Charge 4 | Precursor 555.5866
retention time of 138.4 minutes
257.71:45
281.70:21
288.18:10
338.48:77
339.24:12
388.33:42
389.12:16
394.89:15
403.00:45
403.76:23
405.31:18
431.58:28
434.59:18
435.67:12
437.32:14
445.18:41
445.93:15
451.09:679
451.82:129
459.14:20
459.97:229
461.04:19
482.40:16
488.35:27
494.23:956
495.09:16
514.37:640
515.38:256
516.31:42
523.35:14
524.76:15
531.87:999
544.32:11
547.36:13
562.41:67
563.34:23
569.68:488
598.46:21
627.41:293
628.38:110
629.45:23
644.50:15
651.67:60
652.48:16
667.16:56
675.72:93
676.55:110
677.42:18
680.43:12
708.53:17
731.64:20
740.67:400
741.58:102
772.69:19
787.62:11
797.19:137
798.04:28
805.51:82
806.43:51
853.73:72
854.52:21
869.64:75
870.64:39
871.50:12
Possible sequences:
1. (+304.21)-EIEELK(+304.21)ELLPEIR | secure
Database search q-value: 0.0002; Protein: Nuclear autoantigenic sperm protein (NASP, P49321); Protein positions: 638-650; Protein's organism: Homo sapiens; Observed mass: 2218.317 Da; Order taken from the database: E1-E3, E7-L8, P10-R13
Peak labels:
y4 514.37
y4^2 257.71
y5 627.41
y7 869.64
y8^2 651.67
b3 676.55
b4 805.51
b5^2 459.97
b8^2 797.19
b9^2 853.73
b7^2 or y6 740.67
y4 isotope 515.38
y5 isotope 628.38
b3 isotope 677.42
b4 isotope 806.43
y7 isotope 870.64

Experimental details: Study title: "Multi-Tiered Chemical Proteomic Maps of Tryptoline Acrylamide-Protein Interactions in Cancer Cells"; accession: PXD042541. The sample under study is from Homo sapiens. Conditions of this sample: strain: Ramos; material: cells. Digestion enzyme: trypsin. MS2 fragmentation method: CID. Fragment m/z values are accurate only to about 0.5.